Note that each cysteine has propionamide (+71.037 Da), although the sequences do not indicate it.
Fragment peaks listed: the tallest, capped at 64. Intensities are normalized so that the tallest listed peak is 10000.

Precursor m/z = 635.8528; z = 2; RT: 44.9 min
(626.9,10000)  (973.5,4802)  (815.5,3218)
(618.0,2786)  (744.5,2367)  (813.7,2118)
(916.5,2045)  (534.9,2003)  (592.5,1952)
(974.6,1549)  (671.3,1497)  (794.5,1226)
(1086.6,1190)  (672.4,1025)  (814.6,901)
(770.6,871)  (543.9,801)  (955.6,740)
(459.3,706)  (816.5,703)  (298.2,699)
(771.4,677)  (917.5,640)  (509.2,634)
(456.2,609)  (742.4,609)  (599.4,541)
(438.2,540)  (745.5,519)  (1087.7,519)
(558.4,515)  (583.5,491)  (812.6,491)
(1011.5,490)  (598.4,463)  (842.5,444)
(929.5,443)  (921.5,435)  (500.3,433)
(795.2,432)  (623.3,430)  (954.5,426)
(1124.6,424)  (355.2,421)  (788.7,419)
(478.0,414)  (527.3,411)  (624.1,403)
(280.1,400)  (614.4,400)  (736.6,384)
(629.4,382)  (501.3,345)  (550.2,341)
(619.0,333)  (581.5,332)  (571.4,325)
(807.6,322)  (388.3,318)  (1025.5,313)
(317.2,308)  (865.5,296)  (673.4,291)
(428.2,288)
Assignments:
y3 +AVK	317.2
y4 +A	388.3
y5 +A	459.3
y6 +V	558.4
y7 +A	629.4
y8 +D	744.5
y9 +A	815.5
y10 +T	916.5
y11 +G	973.5
y12 +L	1086.6
y12++	543.9
y13++ +P	592.5
b3 +SPL	298.2
b4 +G	355.2
b5 +T	456.2
b6 +A	527.3
b9 +DAV	812.6
b11 +AA	954.5
b12 +A	1025.5
b13 +V	1124.6
y11-H2O	955.6
y12-H2O++	534.9
b3-H2O	280.1
b5-H2O	438.2
b6-H2O	509.2
b9-H2O	794.5
b10-H2O	865.5
a5	428.2
parent-H2O++	626.9
y8 iso1	745.5
y9 iso1	816.5
y10 iso1	917.5
y11 iso1	974.6
y12 iso1	1087.7
Call: SPLGTADAVAAAVK
Match probability: 0.99
Chemical formula: C55H95N15O19 | Error: -1.4 ppm | Bond coverage: 13 of 13 | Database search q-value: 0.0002 | Observed mass: 1269.691 Da | Order not fixed by the main ion series: none

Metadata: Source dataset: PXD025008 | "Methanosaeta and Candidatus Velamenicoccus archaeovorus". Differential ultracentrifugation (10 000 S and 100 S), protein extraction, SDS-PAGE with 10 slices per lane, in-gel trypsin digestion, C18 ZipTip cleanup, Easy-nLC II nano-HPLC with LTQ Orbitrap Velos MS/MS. The proteins had been digested by trypsin. MS/MS on LTQ Orbitrap Velos, fragmentation by CID. Expect fragment mass errors of up to 0.5 m/z.